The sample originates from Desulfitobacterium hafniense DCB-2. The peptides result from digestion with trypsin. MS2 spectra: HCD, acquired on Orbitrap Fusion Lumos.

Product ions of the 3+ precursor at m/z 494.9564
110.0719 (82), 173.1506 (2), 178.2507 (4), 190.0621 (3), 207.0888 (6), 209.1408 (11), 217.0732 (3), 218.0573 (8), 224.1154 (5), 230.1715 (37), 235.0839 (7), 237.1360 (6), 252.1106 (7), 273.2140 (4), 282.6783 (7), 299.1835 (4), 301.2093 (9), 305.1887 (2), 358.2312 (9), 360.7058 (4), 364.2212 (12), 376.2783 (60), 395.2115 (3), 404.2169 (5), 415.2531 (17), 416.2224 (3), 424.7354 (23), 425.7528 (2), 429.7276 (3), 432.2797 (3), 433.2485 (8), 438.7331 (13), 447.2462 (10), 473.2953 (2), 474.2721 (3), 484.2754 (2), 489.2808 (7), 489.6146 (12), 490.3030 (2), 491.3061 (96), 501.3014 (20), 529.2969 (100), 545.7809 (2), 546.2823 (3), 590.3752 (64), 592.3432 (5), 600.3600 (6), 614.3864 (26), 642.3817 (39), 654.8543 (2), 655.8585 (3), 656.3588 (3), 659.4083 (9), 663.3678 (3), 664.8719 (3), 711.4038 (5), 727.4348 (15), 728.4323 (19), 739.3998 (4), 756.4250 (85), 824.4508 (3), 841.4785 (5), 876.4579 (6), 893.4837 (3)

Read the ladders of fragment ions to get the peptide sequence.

Precursor at m/z 494.9564 and 3+, hence neutral mass 1481.847 Da.

We read the y series from the C-terminus, starting from water plus a proton (19.018):
y1 376.2783: +357.2605 = K(+229.16)
y2 491.3061: +115.0278 = D
y3 590.3752: +99.0691 = V
y4 727.4348: +137.0596 = H
y5 841.4785: +114.0437 = N
Delta mass, final y ion to intact peptide (MH+): 641.38 = residues not identified by this step

The b-ion series, read from the N-terminus, with a start of 1.007 (one proton):
b1 301.2093: +300.2020 = A with the terminal +229.16
b2 358.2312: +57.0219 = G
b3 415.2531: +57.0219 = G
b4 529.2969: +114.0438 = N
b5 642.3817: +113.0848 = L/I
b6 756.4250: +114.0433 = N
b7 893.4837: +137.0587 = H
MH+ - H2O - last b ion: 571.36 = residues not identified by this step

We match the spectrum to (tmt)-AGGNINHVDK(tmt), calculated mass 1481.836 Da. Caveat: nothing in these steps tells L from I.

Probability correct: 99%
Annotation:
376.2783,y1
491.3061,y2
590.3752,y3
727.4348,y4
364.2212,y4^2
841.4785,y5
301.2093,b1
358.2312,b2
415.2531,b3
529.2969,b4
642.3817,b5
756.4250,b6
893.4837,b7
447.2462,b7^2
473.2953,y2-18
824.4508,y5-17
739.3998,b6-17
876.4579,b7-17
438.7331,b7-17^2
545.7809,b9-17^2
273.2140,a1
501.3014,a4
614.3864,a5
728.4323,a6
489.2808,p-17^3
209.1408,int. HV-28
224.1154,int. NH-28
237.1360,int. HV
252.1106,int. NH
110.0719,imm H
230.1715,cleaved tag
489.6146,p-17^3 M+1